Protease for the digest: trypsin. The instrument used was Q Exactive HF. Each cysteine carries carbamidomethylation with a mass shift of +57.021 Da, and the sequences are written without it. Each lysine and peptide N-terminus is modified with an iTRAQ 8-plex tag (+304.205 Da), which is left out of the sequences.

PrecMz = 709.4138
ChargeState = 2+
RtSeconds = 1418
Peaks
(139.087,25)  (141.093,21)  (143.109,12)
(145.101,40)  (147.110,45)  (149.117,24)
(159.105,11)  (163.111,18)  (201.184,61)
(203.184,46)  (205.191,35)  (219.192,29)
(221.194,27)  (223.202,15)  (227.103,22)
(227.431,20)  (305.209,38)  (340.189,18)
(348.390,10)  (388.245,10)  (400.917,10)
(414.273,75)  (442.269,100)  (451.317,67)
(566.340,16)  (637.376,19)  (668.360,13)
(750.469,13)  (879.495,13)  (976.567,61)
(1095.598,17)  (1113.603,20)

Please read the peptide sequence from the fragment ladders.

The 2+ precursor at m/z 709.4138 corresponds to a neutral mass of 1416.813 Da.

y ions: C-terminus first, starting mass water plus a proton (19.018):
y1 451.317: +432.299 = K(+304.21)
y2 566.340: +115.023 = D
y3 637.376: +71.036 = A
y4 750.469: +113.093 = L/I
y5 879.495: +129.026 = E
y6 976.567: +97.072 = P
Delta mass, final y ion to intact peptide (MH+): 441.25 = H with the terminal +304.21

b ladder as read from the N-terminus, with a proton (1.007) as the base:
b1 442.269: +441.262 = H with the terminal +304.21
b3 668.360: +226.091 = maybe E + P; order not shown

Matched to HPELADK, 1416.819 Da calc. Note that the steps do not separate L from I.

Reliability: very strong, 99%
Marked peaks:
| m/z | ion |
|---|---|
| 305.209 | whole tag |
| 414.273 | a1 |
| 442.269 | b1 |
| 451.317 | y1 |
| 566.340 | y2 |
| 637.376 | y3 |
| 668.360 | b3 |
| 750.469 | y4 |
| 879.495 | y5 |
| 976.567 | y6 |